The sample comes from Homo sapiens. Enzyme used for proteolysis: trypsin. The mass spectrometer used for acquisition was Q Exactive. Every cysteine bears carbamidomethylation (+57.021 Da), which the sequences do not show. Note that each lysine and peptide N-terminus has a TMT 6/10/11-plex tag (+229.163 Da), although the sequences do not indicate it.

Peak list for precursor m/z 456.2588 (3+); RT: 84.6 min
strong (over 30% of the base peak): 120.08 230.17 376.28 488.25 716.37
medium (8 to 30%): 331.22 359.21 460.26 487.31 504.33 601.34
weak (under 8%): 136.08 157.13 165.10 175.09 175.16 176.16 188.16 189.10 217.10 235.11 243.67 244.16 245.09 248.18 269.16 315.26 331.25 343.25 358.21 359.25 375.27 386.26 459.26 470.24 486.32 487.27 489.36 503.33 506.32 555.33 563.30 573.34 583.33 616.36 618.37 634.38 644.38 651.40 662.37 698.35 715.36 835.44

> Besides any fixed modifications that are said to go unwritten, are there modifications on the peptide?
No, nothing to report.

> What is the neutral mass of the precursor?
1365.755 Da, calculated as (m/z − 1.00728) × 3.

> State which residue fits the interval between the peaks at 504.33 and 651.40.
The residue matching the gap of 147.07 is phenylalanine (F), residue mass 147.07.

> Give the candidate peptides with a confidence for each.
1) EELDFQK (prob. 99%)

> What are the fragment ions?
120.08: Imm-F; 376.28: y1; 488.25: b2; 716.37: b4; 230.17: intact tag; 359.21: b1; 487.31: y2-NH3; 460.26: a2; 504.33: y2; 601.34: b3; 331.22: a1; 573.34: a3; 651.40: y3; 244.16: y2-NH3++; 359.25: y1-NH3; 634.38: y3-NH3; 486.32: y2-H2O; 583.33: b3-H2O; 470.24: b2-H2O; 698.35: b4-H2O

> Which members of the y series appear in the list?
y1, y2 and y3.

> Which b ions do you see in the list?
b1, b2, b3 and b4.

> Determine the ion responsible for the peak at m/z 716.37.
At m/z 716.37: b4, corresponding to the first 4 residues (EELD), charge 1+.

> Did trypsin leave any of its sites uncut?
No site was missed.